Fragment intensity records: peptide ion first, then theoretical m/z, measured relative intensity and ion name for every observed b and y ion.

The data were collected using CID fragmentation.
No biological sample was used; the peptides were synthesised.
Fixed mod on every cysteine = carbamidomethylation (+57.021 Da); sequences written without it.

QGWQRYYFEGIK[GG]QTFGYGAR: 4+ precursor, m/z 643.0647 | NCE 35
303.18; 7 <y3> / 335.67; 2 <y6++> / 372.17; 2 <b3> / 386.19; 1 <y7++>
410.20; 2 <b6++> / 450.22; 1 <y8++> / 466.24; 8 <y4> / 491.73; 2 <b7++>
500.23; 1 <b4> / 523.26; 47 <y5> / 529.94; 4 <y13+++> / 557.61; 6 <b12+++>
565.26; 4 <b8++> / 571.29; 14 <y9++> / 584.29; 3 <y14+++> / 600.29; 3 <b13+++>
627.83; 16 <y10++> / 629.79; 11 <b9++> / 633.98; 100 <b14+++> / 656.33; 12 <b5>
658.30; 6 <b10++> / 670.33; 19 <y6> / 683.00; 4 <b15+++> / 690.68; 6 <y16+++>
702.01; 1 <b16+++> / 714.84; 12 <b11++> / 720.87; 12 <y12++> / 733.36; 6 <y17+++>
756.36; 3 <b17+++> / 771.38; 18 <y7> / 775.37; 1 <b18+++> / 794.40; 20 <y13++>
795.39; 7 <y18+++> / 799.05; 3 <b19+++> / 814.40; 5 <y19+++> / 819.39; 2 <b6>
835.91; 4 <b12++> / 875.93; 3 <y14++> / 899.44; 9 <y8> / 982.45; 2 <b7>
1023.99; 1 <b15++>

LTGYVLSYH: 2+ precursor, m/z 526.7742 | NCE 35
156.08; 1 <y1> / 215.14; 23 <b2> / 272.16; 3 <b3> / 319.14; 4 <y2>
391.20; 2 <y6++> / 406.17; 25 <y3> / 419.71; 4 <y7++> / 435.22; 14 <b4>
470.23; 20 <y8++> / 519.26; 32 <y4> / 534.29; 6 <b5> / 618.32; 43 <y5>
647.38; 13 <b6> / 734.41; 3 <b7> / 781.39; 9 <y6> / 838.41; 100 <y7>
897.47; 1 <b8> / 939.46; 11 <y8>

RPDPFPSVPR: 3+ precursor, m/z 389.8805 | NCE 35
175.12; 3 <y1> / 185.10; 2 <b3++> / 233.62; 3 <b4++> / 254.16; 9 <b2>
272.17; 4 <y2> / 278.17; 100 <y5++> / 307.16; 43 <b5++> / 355.68; 4 <b6++>
369.19; 4 <b3> / 371.24; 15 <y3> / 399.20; 3 <b7++> / 448.73; 7 <b8++>
457.74; 2 <y8++> / 458.27; 10 <y4> / 466.24; 54 <b4> / 555.32; 57 <y5>
613.31; 64 <b5>